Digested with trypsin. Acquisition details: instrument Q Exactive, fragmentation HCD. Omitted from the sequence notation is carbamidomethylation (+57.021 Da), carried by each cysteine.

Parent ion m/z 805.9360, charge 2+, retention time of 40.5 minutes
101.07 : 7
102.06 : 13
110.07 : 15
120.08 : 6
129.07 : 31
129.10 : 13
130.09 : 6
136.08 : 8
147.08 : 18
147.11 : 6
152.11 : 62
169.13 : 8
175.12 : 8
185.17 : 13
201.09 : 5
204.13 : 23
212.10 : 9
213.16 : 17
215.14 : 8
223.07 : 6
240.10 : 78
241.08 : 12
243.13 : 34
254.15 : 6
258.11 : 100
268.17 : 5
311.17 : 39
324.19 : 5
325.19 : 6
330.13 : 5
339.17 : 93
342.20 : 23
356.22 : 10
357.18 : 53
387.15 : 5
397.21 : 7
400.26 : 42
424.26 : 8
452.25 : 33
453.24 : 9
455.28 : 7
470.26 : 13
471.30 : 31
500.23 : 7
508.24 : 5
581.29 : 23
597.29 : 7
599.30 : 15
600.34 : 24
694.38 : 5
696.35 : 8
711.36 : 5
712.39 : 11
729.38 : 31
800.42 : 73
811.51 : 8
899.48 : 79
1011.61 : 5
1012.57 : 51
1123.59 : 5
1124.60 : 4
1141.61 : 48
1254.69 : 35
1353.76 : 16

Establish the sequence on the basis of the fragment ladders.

The 2+ precursor ion, m/z 805.9360, has neutral mass 1609.857 Da.

From the C-terminus, the y series, with water plus one proton (19.018) as its origin:
y1 147.11: +128.09 = K
y2 204.13: +57.02 = G
y(n) 400.26: +196.13 = tentatively P + V, order unknown
y(n) 471.30: +71.04 = A
y(n) 600.34: +129.04 = E
y(n) 729.38: +129.04 = E
y(n) 800.42: +71.04 = A
y(n) 899.48: +99.06 = V
y(n) 1012.57: +113.09 = L/I
y(n) 1141.61: +129.04 = E
y(n) 1254.69: +113.08 = L/I
y(n) 1353.76: +99.07 = V
Going from the last y ion to the whole peptide (MH+): 257.10 = tentatively A + W, or E + Q, order unknown

Beginning at a proton (1.007), read the b ions from the N-terminus:
b2 258.11: +257.10 = tentatively A + W, or C(+57.02) + P, or E + Q, order unknown
b3 357.18: +99.07 = V
b4 470.26: +113.08 = L/I
b5 599.30: +129.04 = E
b6 712.39: +113.09 = L/I

What the steps support is [gap 257.10]VLELVAEEA[gap 196.13]GK; they leave the rest open. Mass does not tell L from I, so L stands for either.

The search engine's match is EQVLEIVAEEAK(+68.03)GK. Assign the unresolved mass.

257.10 Da is EQ, whose residues add up to 257.101.
196.13 Da is K(+68.03), whose residues add up to 196.121.
The peptide's calculated mass is 1609.856 Da.

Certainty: confident, 99%
Peak annotations:
- imm Q, 101.07
- a1, 102.06
- y1-H2O, 129.10
- y1-NH3, 130.09
- y1, 147.11
- internal-VL-CO, 185.17
- internal-AE, 201.09
- y2, 204.13
- internal-VL, 213.16
- internal-LE-CO, 215.14
- b2-H2O, 240.10
- b2-NH3, 241.08
- internal-LE, 243.13
- internal-K(+68.03)G, 254.15
- b2, 258.11
- internal-AK(+68.03), 268.17
- internal-VLE-H2O, 324.19
- internal-AK(+68.03)G, 325.19
- internal-AEE, 330.13
- b3-H2O, 339.17
- internal-VLE, 342.20
- internal-LEI, 356.22
- b3, 357.18
- internal-EAK(+68.03), 397.21
- y3, 400.26
- b4-H2O, 452.25
- internal-VLEI, 455.28
- b4, 470.26
- y4, 471.30
- b5-H2O, 581.29
- b5, 599.30
- y5, 600.34
- b6-H2O, 694.38
- y6-H2O, 711.36
- b6, 712.39
- y6, 729.38
- y7, 800.42
- y8, 899.48
- y9, 1012.57
- y10, 1141.61
- y11, 1254.69
- y12, 1353.76